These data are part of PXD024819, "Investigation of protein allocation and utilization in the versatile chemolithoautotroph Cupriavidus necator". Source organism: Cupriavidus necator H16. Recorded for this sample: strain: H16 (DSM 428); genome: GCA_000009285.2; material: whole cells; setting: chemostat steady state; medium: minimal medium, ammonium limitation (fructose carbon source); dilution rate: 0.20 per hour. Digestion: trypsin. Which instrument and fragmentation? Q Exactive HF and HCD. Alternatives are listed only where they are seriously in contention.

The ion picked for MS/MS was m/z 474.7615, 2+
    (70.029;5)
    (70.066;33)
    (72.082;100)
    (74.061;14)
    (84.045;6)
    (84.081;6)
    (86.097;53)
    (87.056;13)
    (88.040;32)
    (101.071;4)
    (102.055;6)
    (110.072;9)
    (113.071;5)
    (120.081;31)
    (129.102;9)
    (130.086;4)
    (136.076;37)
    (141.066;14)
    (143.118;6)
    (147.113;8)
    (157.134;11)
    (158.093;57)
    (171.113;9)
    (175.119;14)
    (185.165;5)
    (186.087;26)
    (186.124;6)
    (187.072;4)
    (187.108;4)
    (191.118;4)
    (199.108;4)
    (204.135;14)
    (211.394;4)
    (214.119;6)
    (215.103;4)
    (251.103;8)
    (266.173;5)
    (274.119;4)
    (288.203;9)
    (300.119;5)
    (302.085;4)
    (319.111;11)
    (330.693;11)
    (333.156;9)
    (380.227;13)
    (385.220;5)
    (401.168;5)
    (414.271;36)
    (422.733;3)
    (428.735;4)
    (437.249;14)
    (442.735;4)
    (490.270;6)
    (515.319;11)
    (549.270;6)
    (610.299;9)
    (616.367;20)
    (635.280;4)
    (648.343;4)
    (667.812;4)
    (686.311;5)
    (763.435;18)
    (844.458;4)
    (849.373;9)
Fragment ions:
P immonium	70.066
T immonium	74.061
K-NH3 immonium	84.081
L/I immonium	86.097
a1	87.056
F immonium	120.081
y1-H2O	129.102
y1-NH3	130.086
internal-IG-CO	143.118
y1	147.113
a2	158.093
internal-IG	171.113
b2	186.087
y2-H2O	186.124
y2-NH3	187.108
internal-TP	199.108
y2	204.135
b3	333.156
y4	414.271
y5	515.319
y6	616.367
y7	763.435
Candidate peptides:
1. NAFTTPIGK (99%)
Mods: none; Formula: C43H69N11O13; Error: +0.9 ppm; Species: Cupriavidus necator; Observed mass: 947.508 Da